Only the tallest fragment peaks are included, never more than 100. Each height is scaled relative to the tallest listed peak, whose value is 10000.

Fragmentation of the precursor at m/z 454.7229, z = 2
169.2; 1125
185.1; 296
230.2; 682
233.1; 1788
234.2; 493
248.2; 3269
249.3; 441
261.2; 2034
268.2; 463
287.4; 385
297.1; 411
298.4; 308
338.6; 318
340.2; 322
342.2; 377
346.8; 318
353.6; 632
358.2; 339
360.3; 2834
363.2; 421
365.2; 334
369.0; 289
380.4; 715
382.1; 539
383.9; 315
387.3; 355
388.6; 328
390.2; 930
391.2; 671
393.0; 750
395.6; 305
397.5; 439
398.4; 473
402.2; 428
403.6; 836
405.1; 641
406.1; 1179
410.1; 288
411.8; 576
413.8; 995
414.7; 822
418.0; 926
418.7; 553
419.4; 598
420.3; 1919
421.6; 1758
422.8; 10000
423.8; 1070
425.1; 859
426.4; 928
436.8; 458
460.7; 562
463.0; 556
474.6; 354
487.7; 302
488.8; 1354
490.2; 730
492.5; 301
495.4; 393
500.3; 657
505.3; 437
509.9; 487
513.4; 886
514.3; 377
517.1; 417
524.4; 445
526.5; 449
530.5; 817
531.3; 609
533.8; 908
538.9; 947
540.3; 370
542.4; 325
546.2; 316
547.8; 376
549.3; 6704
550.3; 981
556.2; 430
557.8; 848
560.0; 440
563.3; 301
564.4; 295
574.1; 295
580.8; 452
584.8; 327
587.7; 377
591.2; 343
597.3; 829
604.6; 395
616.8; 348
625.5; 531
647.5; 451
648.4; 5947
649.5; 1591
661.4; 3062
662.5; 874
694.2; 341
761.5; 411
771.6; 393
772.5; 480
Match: M[Oxidation]LVEGDTK, probability 99%
Elemental formula: C37H65N9O15S
Explained intensity: 37%
Backbone bonds with an ion: 6 of 7
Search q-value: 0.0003
Measured neutral mass: 907.431 Da
Residues whose order the peaks leave open: T7-K8
Assigned peaks: y_2-H2O (230.2), a_2 (233.1), y_2 (248.2), b_2 (261.2), b_3 (360.3), y_3 (363.2), y_4-H2O (402.2), y_4 (420.3), b_5 (546.2), y_5 (549.3), y_5 isotope (550.3), y_6 (648.4), y_6 isotope (649.5), b_6 (661.4), b_6 isotope (662.5), y_7 (761.5)

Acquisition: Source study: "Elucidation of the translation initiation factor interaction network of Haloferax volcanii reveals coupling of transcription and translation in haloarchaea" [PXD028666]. The sample comes from Haloferax volcanii. Experimental condition: material: cytoplasmic extract, nickel affinity eluate; extract: His6-tag co-affinity isolation, tryptic digest. The protease here was trypsin. Run on LTQ Orbitrap Velos, fragmented with CID. Fragment masses are of low resolution, good to about 0.5 m/z.